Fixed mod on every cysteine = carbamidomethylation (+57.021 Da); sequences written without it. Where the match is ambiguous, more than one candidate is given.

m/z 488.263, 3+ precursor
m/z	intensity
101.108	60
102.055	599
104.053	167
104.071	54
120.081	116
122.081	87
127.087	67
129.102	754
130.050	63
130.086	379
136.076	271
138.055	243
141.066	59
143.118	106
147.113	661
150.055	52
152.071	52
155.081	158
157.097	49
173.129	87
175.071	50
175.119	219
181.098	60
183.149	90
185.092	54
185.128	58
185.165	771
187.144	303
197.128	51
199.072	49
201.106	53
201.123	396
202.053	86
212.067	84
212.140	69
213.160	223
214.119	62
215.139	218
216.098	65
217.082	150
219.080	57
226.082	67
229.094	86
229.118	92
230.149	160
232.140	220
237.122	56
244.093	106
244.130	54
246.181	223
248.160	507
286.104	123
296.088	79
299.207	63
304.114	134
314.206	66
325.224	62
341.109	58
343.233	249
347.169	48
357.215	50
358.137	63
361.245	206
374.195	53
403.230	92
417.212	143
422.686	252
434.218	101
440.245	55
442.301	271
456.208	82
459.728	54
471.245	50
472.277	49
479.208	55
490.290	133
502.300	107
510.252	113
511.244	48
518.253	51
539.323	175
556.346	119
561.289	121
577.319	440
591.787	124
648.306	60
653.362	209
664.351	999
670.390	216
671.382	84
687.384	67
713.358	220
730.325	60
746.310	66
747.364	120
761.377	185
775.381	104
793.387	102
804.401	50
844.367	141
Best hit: KTIVNNESSEITK, very strong, 99%
Chemical formula: C61H107N17O24 | From protein: GST C-terminal domain-containing protein (AXG93_369s1470, A0A176VTV8) | Location: 191-203 | Organism: Marchantia polymorpha | Residues the ladder does not order: K1-T2
Ions assigned:
101.108 a1
102.055 imm E
129.102 y1-H2O
130.086 y1-NH3
147.113 y1
212.140 b2-H2O
230.149 b2
248.160 y2
286.104 internal-ESS-H2O
304.114 internal-ESS
314.206 internal-TIV
325.224 b3-H2O
343.233 b3
358.137 internal-NNE
361.245 y3
442.301 b4
472.277 y4-H2O
490.290 y4
511.244 y9++
539.323 b5-NH3
556.346 b5
577.319 y5
653.362 b6-NH3
664.351 y6
670.390 b6
775.381 y7-H2O
793.387 y7

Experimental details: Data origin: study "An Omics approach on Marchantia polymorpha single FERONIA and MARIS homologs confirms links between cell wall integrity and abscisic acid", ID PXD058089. Material from Marchantia polymorpha was analysed. Recorded for this sample: run type: fraction series; material: thallus with rhizoids; pooled conditions: Tak-1, Tak-2, Mpfer-1, Mpmri-1; extract: strong cation exchange fractionation; fraction: SCX fraction 6. The proteins were cleaved with trypsin. Instrument: Q Exactive Plus; fragmentation: HCD.